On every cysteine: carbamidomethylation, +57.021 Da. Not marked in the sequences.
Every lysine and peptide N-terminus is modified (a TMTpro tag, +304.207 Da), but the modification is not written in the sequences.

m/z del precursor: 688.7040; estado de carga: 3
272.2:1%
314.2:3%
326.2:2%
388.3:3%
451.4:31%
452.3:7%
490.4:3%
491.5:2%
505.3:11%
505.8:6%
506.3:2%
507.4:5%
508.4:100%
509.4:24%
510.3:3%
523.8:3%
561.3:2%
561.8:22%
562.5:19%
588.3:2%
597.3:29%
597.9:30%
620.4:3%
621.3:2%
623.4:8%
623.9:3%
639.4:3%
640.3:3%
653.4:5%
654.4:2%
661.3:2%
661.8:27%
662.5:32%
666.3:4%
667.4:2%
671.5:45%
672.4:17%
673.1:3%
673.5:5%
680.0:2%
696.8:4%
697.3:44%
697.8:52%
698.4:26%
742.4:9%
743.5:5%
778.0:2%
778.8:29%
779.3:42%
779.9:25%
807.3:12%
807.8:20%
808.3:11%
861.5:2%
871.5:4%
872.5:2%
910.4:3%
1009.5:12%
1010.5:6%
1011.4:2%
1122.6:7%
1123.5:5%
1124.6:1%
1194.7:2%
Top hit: M(ox)MTPEVLAEAYGK
ID confidence: tentative, 55%
Other contenders: MM(ox)TPEVLAEAYGK [tentative, 40%]
Positional isomers that this scan does not fully resolve.
Measured neutral mass: 2063.090 Da
Matched peaks under the best match: 508.4 y2; 697.8 b10²⁺; 671.5 y3; 779.3 b11²⁺; 451.4 y1; 597.3 b8²⁺; 661.8 b9²⁺; 509.4 y2 iso1; 561.8 b7²⁺; 807.8 b12²⁺; 672.4 y3 iso1; 1009.5 b6; 505.3 b6²⁺; 742.4 y4; 452.3 b1; 1122.6 b7; 1010.5 b6 iso1; 1123.5 b7 iso1; 743.5 y4 iso1; 871.5 y5; 666.3 b3-H2O; 490.4 y2-H2O; 910.4 b5; 872.5 y5 iso1; 667.4 b3-H2O iso1

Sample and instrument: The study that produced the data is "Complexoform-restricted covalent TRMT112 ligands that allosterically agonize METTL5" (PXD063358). The sample was sourced from Homo sapiens. Recorded for this sample: strain: Ramos; material: cells; extract: streptavidin enrichment of probe-labelled proteins (protein-directed ABPP); method: TMT multiplex, MS3, Orbitrap; multiplexed conditions: DMSO or competitors FWG-1A, FWG-1B, FWG-2A, FWG-2B (50 µM, 3 h) followed by alkyne probes FWG-3A, FWG-3B, FWG-4A, FWG-4B (10 µM, 1 h); fraction: 08. Digested with trypsin. Fragmentation was done with CID. The fragment scans are low resolution (about ±0.5 m/z).